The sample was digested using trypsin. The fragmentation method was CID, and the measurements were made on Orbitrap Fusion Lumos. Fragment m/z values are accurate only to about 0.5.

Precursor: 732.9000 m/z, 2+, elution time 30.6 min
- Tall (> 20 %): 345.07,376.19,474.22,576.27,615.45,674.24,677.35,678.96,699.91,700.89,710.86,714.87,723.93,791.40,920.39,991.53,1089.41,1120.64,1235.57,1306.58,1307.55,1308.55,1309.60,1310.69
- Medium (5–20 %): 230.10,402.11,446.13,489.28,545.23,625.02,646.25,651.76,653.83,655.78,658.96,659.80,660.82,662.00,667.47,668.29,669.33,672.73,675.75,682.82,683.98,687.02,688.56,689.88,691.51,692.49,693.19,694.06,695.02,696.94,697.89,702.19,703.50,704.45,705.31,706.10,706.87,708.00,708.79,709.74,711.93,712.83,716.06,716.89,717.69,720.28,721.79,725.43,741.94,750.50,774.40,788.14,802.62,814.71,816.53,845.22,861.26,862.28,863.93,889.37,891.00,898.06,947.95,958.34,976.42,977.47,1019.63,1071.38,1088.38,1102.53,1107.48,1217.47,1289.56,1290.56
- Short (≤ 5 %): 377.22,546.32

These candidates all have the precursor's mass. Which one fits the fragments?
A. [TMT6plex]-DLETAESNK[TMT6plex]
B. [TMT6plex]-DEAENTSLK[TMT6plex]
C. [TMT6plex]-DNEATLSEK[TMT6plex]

Candidate B. Matched b and y fragment ions: 6 for A, 16 for B and 6 for C.

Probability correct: 0.99
Peak identities:
y1 +K[TMT6plex]	376.19
y2 +L	489.28
y3 +S	576.27
y4 +T	677.35
y5 +N	791.40
y6 +E	920.39
y7 +A	991.53
y8 +E	1120.64
b1 +[TMT6plex]-D	345.07
b2 +E	474.22
b3 +A	545.23
b4 +E	674.24
b5 +N	788.14
b6 +T	889.37
b7 +S	976.42
b8 +L	1089.41
y5-NH3	774.40
y8-H2O	1102.53
b7-H2O	958.34
b8-H2O	1071.38
a2	446.13
a4	646.25
precursor-H2O++	723.93
y1 isotope	377.22
b3 isotope	546.32
b7 isotope	977.47